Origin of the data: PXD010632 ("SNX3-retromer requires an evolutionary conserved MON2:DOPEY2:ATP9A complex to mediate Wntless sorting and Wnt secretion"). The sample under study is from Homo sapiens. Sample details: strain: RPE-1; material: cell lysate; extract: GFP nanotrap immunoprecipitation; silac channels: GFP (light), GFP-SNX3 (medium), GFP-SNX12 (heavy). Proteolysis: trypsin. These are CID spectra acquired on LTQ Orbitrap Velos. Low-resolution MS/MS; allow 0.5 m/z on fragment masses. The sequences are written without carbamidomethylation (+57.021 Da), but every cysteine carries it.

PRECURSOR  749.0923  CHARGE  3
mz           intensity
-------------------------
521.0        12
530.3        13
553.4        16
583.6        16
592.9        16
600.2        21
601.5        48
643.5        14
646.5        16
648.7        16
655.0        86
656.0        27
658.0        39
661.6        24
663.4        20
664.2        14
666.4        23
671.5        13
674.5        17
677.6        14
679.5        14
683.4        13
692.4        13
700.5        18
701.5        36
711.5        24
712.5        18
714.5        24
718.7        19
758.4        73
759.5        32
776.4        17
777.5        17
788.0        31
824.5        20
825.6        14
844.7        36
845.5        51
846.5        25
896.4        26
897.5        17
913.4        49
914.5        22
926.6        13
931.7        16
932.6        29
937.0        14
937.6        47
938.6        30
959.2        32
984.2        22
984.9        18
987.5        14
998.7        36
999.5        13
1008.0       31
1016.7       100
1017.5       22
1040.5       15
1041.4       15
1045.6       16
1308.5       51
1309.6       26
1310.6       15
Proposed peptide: K[Label:13C(6)15N(2)]LVGFISAIPANIHIYDTEK[Label:13C(6)15N(2)] (90%)
Chemical formula: C92[13C]12H165N21[15N]4O29
Theoretical neutral mass: 2244.2489 Da
Precursor mass error: +2.7 ppm
Cleavages seen: 7 of 19
Protein: Glycylpeptide N-tetradecanoyltransferase 1 (NMT1, P30419)
Residues: 221-240
Species: Homo sapiens
Observed mass: 2244.255 Da
Annotated peaks:
553.4  b5 or b11++
601.5  b12-H2O++
655.0  y11++
658.0  b13-H2O++
663.4  y5
666.4  b6
711.5  y12++
776.4  y6
824.5  b8
896.4  y7-NH3
897.5  y7-NH3 isotope
913.4  y7
914.5  y7 isotope
937.6  b9
938.6  b9 isotope
998.7  y18++
1308.5  y11
1309.6  y11 isotope